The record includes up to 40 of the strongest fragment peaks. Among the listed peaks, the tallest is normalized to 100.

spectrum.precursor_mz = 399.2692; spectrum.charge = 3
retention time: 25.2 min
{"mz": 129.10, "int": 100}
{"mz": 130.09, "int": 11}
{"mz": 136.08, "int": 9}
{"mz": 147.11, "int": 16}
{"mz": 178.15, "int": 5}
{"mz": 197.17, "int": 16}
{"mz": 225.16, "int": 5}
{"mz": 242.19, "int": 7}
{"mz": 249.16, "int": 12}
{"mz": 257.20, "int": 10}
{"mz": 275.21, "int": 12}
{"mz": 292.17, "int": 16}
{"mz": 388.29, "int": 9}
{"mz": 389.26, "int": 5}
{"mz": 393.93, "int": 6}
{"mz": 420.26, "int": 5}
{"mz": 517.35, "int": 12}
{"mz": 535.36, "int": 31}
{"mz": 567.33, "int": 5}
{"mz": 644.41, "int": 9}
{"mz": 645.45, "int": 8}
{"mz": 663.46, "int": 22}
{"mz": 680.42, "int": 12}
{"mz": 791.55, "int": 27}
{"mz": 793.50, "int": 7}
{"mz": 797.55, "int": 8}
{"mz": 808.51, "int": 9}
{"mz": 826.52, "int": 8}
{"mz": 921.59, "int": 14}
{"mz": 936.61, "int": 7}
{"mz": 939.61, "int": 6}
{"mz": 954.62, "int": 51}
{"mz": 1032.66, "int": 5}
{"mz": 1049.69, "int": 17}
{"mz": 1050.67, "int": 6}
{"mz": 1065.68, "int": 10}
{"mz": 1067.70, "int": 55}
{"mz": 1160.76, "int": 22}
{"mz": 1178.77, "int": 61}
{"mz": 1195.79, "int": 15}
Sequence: KIYKKFLKK
Conf.: 99%
Monoisotopic mass: 1194.7853 Da
Mass error: +0.4 ppm
Explained intensity: 72%
Backbone bonds with an ion: 8 of 8
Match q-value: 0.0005
Taxon: Homo sapiens
Residues the ladder does not order: none
Identified fragments:
| m/z | ion |
|---|---|
| 129.10 | y1-H2O |
| 130.09 | y1-NH3 |
| 136.08 | imm(Y) |
| 147.11 | y1 |
| 225.16 | b2-NH3 |
| 242.19 | b2 |
| 257.20 | y2-H2O |
| 275.21 | y2 |
| 292.17 | YK internal |
| 388.29 | y3 |
| 389.26 | KFL internal |
| 420.26 | YKK internal |
| 517.35 | y4-H2O |
| 535.36 | y4 |
| 567.33 | YKKF internal |
| 644.41 | b5-NH3 |
| 663.46 | y5 |
| 791.55 | y6 |
| 808.51 | b6 |
| 921.59 | b7 |
| 954.62 | y7 |
| 1032.66 | b8-NH3 |
| 1049.69 | b8 |
| 1050.67 | y8-NH3 |
| 1067.70 | y8 |
| 1195.79 | p |

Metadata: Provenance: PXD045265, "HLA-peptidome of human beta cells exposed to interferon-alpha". The biological source of the sample is Homo sapiens. Sample conditions: strain: ECN90 beta-cell line; material: pancreatic beta cells; treatment: interferon-alpha; fraction: even HPLC fractions pool. Proteolytic digestion was not part of the sample preparation. Measurements were performed with Q Exactive HF as the instrument.